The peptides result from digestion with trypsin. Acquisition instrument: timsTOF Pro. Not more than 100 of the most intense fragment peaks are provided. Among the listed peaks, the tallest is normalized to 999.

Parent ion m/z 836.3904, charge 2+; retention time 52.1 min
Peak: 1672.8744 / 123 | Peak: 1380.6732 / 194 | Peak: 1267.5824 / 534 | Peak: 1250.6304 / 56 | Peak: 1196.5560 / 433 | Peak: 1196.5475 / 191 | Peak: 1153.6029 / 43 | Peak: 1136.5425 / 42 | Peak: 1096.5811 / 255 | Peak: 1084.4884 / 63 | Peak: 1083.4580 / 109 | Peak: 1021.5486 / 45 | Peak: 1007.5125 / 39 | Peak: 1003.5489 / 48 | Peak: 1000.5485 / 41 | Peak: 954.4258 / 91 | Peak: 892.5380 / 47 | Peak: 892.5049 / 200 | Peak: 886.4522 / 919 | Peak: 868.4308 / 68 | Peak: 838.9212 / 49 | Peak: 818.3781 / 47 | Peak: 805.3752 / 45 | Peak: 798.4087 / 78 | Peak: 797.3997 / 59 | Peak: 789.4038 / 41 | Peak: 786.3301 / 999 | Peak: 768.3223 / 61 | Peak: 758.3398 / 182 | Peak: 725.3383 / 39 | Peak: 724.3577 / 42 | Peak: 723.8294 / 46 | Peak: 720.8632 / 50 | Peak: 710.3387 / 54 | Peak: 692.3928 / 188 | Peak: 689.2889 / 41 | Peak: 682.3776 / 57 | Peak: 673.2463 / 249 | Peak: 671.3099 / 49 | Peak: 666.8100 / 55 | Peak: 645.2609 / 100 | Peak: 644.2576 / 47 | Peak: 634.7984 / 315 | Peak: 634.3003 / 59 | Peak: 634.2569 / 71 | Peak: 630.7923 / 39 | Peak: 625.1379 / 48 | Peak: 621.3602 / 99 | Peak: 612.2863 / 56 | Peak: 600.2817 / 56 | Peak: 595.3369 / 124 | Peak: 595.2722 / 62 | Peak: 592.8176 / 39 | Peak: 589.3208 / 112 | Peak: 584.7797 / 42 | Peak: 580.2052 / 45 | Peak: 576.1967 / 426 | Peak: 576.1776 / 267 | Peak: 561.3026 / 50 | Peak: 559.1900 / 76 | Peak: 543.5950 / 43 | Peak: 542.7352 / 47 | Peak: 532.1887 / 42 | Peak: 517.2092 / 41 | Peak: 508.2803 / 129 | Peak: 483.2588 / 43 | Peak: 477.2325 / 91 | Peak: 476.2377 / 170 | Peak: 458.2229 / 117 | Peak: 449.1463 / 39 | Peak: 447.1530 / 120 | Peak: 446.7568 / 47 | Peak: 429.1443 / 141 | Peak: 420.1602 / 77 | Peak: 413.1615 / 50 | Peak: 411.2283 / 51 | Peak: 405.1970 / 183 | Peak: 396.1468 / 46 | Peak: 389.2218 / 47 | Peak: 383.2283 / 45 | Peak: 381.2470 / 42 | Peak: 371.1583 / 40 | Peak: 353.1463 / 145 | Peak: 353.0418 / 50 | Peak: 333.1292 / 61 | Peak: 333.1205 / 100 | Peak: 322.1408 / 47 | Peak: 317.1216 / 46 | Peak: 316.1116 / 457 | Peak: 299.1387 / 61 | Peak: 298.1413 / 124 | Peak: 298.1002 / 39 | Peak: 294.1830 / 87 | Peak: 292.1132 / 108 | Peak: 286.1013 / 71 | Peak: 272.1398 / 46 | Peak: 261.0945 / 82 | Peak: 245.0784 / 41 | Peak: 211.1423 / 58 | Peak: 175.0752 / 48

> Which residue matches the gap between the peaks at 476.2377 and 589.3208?
Subtraction gives 113.0831, which matches the residue mass of leucine or isoleucine (L/I) (113.0841).

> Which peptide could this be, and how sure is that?
EDAMEPLPAEIALSDA
Conf.: 99%

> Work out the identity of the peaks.
292.1132 (y3) | 405.1970 (y4) | 476.2377 (y5) | 589.3208 (y6) | 789.4038 (y8) | 886.4522 (y9) | 1096.5811 (y11) | 245.0784 (b2) | 316.1116 (b3) | 447.1530 (b4) | 576.1967 (b5) | 673.2463 (b6) | 786.3301 (b7) | 954.4258 (b9) | 1083.4580 (b10) | 1196.5475 (b11) | 1267.5824 (b12) | 1380.6732 (b13) | 458.2229 (y5-H2O) | 868.4308 (y9-H2O) | 298.1002 (b3-H2O) | 429.1443 (b4-H2O) | 768.3223 (b7-H2O) | 758.3398 (a7) | 211.1423 (internal PL) | 298.1413 (internal PAE) | 621.3602 (internal PLPAEI)